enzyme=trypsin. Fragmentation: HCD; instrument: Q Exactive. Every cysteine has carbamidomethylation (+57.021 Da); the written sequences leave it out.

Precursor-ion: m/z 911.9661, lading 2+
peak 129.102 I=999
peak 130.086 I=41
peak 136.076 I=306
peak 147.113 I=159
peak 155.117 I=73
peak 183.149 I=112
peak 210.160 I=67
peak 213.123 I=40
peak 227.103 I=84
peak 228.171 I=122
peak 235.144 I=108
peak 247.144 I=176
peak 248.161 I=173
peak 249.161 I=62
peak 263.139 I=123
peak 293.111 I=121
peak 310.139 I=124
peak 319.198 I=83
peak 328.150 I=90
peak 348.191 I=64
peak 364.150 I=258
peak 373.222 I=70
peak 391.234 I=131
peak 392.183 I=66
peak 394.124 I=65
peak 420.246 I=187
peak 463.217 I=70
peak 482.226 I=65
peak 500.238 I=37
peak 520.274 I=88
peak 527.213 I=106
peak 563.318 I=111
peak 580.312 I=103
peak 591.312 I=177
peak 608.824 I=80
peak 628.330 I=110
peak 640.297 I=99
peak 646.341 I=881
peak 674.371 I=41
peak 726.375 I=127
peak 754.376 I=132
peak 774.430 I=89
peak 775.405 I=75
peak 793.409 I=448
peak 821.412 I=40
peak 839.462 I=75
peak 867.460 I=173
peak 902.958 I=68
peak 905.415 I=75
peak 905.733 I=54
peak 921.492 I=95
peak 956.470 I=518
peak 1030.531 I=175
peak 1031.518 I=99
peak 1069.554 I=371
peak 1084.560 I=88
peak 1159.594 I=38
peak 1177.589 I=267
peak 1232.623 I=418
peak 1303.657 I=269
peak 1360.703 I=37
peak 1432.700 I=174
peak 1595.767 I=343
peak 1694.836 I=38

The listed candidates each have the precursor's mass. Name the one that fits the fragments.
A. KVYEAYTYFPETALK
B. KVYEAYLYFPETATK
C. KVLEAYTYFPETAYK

B, namely KVYEAYLYFPETATK. b and y ion matches: 12 for A, 21 for B and 4 for C.

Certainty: 0.99
Annotation: 129.102 = y(1)-H2O, 130.086 = y(1)-NH3, 136.076 = Imm-Y, 147.113 = y(1), 210.160 = b(2)-H2O, 227.103 = PE internal, 228.171 = b(2), 235.144 = VY-CO internal, 248.161 = y(2), 263.139 = VY internal, 293.111 = YE internal, 310.139 = PET-H2O internal, 319.198 = y(3), 328.150 = PET internal, 348.191 = AYL internal, 364.150 = YEA internal, 373.222 = b(3)-H2O, 391.234 = b(3), 392.183 = VYE internal, 420.246 = y(4), 463.217 = VYEA internal, 500.238 = PETAT internal, 520.274 = b(4), 527.213 = YEAY internal, 563.318 = a(5), 591.312 = b(5), 628.330 = y(6)-H2O, 646.341 = y(6), 754.376 = b(6), 775.405 = y(7)-H2O, 793.409 = y(7), 839.462 = a(7), 867.460 = b(7), 902.958 = precursor-H2O++, 956.470 = y(8), 1030.531 = b(8), 1069.554 = y(9), 1159.594 = b(9)-H2O, 1177.589 = b(9), 1232.623 = y(10), 1303.657 = y(11), 1432.700 = y(12), 1595.767 = y(13), 1694.836 = y(14)